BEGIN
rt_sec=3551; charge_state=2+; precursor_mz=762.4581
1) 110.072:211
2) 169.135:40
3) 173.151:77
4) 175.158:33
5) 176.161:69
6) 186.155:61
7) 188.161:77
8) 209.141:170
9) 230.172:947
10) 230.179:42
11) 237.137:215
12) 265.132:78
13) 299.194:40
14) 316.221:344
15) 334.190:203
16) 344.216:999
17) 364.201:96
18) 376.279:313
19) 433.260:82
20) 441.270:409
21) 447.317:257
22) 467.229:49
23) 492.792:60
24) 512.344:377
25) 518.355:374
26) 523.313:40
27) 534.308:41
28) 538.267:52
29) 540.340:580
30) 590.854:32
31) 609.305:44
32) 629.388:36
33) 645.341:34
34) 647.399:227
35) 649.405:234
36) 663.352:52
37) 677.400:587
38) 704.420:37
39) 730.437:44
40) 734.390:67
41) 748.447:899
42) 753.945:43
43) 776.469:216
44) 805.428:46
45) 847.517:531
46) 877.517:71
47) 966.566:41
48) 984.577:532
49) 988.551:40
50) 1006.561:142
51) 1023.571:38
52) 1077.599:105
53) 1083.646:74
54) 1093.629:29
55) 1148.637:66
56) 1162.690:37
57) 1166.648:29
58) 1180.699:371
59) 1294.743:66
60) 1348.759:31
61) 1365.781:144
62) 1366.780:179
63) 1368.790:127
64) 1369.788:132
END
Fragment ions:
110.072	immonium H
209.141	VH-CO internal
230.172	cleaved tag
237.137	VH internal
316.221	a1+
334.190	PVH internal
344.216	b1+
376.279	y1+
433.260	PVHV internal
441.270	b2+
447.317	y2+
467.229	HVTE internal
492.792	y7++
512.344	a3+
518.355	y3+
523.313	b3-NH3+
534.308	PVHVT internal
540.340	b3+
590.854	y9++
629.388	y4-H2O+
647.399	y4+
649.405	a4+
663.352	PVHVTE internal
677.400	b4+
730.437	y5-H2O+
748.447	y5+
753.945	parent-NH3++
776.469	b5+
847.517	y6+
877.517	b6+
966.566	y7-H2O+
984.577	y7+
988.551	b7-H2O+
1006.561	b7+
1077.599	b8+
1083.646	y8+
1148.637	b9+
1162.690	y9-H2O+
1180.699	y9+
Top hit: [+229.1629]-NPVHVTEAAK[+229.1629] 99%
Mods: a TMT 6/10/11-plex tag on the N-terminus and a TMT 6/10/11-plex tag on K10
Calculated mass: 1522.8873 Da
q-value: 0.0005
From protein: Probable transaldolase (tal, B8FZ81)
Protein's organism: Desulfitobacterium hafniense
Precursor neutral mass: 1522.902 Da
Order not fixed by the main ion series: none

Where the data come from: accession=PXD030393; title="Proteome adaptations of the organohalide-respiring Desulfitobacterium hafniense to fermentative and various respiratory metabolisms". The sample was prepared from Desulfitobacterium hafniense DCB-2. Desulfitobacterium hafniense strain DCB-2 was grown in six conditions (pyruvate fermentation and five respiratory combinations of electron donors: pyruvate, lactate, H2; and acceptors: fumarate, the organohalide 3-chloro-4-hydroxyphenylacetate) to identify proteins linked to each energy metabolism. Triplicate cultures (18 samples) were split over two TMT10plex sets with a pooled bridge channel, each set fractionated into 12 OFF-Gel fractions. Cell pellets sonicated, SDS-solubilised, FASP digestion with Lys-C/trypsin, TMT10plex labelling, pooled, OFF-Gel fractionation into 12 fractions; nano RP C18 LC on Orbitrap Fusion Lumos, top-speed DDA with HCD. Sample conditions: strain: DCB-2; material: cells; extract: OFF-Gel peptide fraction; fraction: 09. Enzyme: trypsin. MS/MS on Orbitrap Fusion Lumos, fragmentation by HCD.